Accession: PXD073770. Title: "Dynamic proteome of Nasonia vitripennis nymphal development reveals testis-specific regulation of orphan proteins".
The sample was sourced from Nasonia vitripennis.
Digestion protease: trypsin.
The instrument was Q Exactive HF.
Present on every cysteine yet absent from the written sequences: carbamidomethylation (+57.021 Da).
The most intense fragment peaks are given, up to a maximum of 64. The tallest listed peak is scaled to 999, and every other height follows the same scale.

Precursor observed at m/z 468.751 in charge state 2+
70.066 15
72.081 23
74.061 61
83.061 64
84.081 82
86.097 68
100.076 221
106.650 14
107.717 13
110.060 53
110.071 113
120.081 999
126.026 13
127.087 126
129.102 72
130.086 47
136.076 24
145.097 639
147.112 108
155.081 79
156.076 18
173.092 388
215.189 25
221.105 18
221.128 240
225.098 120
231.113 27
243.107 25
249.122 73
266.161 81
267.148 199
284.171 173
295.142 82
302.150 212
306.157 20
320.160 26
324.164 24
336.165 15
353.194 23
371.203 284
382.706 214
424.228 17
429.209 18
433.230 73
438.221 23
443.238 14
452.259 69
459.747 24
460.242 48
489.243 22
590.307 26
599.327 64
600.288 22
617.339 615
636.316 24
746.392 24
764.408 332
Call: ATFFVSHK
Probability: 99%
Competing matches: -
Elemental formula: C45H65N11O11
Intensity explained: 86%
Bond coverage: 6 of 7
Protein: Chitin-binding type-2 domain-containing protein (100120933, A0A7M7QHH9)
Protein positions: 236-243
Neutral mass: 935.487 Da
Annotated peaks: 147.112 y1, 284.171 y2, 371.203 y3, 617.339 y5, 764.408 y6, 382.706 y6(2+), 433.230 y7(2+), 173.092 b2, 320.160 b3, 129.102 y1-H2O, 130.086 y1-NH3, 266.161 y2-H2O, 353.194 y3-H2O, 452.259 y4-H2O, 599.327 y5-H2O, 746.392 y6-H2O, 424.228 y7-H2O(2+), 155.081 b2-H2O, 302.150 b3-H2O, 145.097 a2, 459.747 precursor-H2O(2+), 221.128 int. TF-CO, 225.098 int. SH, 231.113 int. TF-H2O, 249.122 int. TF, 267.148 int. FF-CO, 295.142 int. FF, 306.157 int. VSH-H2O, 324.164 int. VSH, 72.081 immonium V, 74.061 immonium T, 84.081 immonium K-NH3, 110.071 immonium H, 120.081 immonium F